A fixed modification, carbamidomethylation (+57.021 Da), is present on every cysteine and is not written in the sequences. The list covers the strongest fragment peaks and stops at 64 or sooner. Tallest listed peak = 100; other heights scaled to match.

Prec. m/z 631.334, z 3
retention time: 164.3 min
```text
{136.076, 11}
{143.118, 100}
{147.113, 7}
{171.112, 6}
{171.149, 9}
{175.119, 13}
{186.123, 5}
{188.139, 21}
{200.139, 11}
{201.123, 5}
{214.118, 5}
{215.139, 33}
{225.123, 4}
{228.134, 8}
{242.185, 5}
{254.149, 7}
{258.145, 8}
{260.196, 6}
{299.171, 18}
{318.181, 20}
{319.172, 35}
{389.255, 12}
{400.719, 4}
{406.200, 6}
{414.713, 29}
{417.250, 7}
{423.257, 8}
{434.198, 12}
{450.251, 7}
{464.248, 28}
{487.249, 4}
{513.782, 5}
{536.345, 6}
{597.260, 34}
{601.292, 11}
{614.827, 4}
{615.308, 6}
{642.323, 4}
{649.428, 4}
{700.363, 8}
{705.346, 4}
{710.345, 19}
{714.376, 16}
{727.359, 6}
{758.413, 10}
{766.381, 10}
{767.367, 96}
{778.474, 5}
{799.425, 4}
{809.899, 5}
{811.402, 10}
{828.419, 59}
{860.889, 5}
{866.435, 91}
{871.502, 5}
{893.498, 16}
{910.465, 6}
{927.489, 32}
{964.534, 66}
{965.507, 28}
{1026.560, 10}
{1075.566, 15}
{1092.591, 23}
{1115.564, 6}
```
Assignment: NLKDSGVNVVVGLYDGSR, probability 99%
Modified residues: none
Chemical formula: C81H134N24O28
Theoretical neutral mass: 1890.9799 Da
Explained intensity: 62%
Neutral mass: 1890.980 Da
Residues whose order the peaks leave open: N1-L2, K3-G6, G16-S17
What each peak is:
```text
{136.076, 11} <immonium Y>
{143.118, 100} <int(GL-CO)>
{147.113, 7} <unknown>
{171.112, 6} <int(GL)>
{171.149, 9} <unknown>
{175.119, 13} <y1>
{186.123, 5} <int(VN-CO)>
{188.139, 21} <unknown>
{200.139, 11} <a2>
{201.123, 5} <unknown>
{214.118, 5} <int(VN)>
{215.139, 33} <unknown>
{225.123, 4} <unknown>
{228.134, 8} <b2>
{242.185, 5} <int(LK)>
{254.149, 7} <unknown>
{258.145, 8} <unknown>
{260.196, 6} <unknown>
{299.171, 18} <unknown>
{318.181, 20} <unknown>
{319.172, 35} <y3>
{389.255, 12} <unknown>
{400.719, 4} <unknown>
{406.200, 6} <b8-NH3++>
{414.713, 29} <b8++>
{417.250, 7} <unknown>
{423.257, 8} <unknown>
{434.198, 12} <y4>
{450.251, 7} <unknown>
{464.248, 28} <b9++>
{487.249, 4} <unknown>
{513.782, 5} <b10++>
{536.345, 6} <unknown>
{597.260, 34} <y5>
{601.292, 11} <unknown>
{614.827, 4} <unknown>
{615.308, 6} <b6>
{642.323, 4} <unknown>
{649.428, 4} <unknown>
{700.363, 8} <unknown>
{705.346, 4} <unknown>
{710.345, 19} <y6>
{714.376, 16} <b7>
{727.359, 6} <unknown>
{758.413, 10} <unknown>
{766.381, 10} <unknown>
{767.367, 96} <y7>
{778.474, 5} <unknown>
{799.425, 4} <unknown>
{809.899, 5} <unknown>
{811.402, 10} <unknown>
{828.419, 59} <b8>
{860.889, 5} <unknown>
{866.435, 91} <y8>
{871.502, 5} <unknown>
{893.498, 16} <unknown>
{910.465, 6} <b9-NH3>
{927.489, 32} <b9>
{964.534, 66} <unknown>
{965.507, 28} <y9>
{1026.560, 10} <b10>
{1075.566, 15} <unknown>
{1092.591, 23} <unknown>
{1115.564, 6} <unknown>
```

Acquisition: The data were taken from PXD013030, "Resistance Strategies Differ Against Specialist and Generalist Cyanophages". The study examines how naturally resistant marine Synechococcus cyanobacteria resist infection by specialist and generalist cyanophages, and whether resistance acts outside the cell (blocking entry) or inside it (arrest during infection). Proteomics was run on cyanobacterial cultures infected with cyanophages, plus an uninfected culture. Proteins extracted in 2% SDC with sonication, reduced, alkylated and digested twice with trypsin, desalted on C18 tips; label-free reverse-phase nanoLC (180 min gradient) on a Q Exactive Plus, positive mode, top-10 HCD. Recorded for this sample: organism: Synechococcus; treatment: cyanophage infection. Proteins were subjected to digestion with trypsin. Peptide fragmentation: HCD.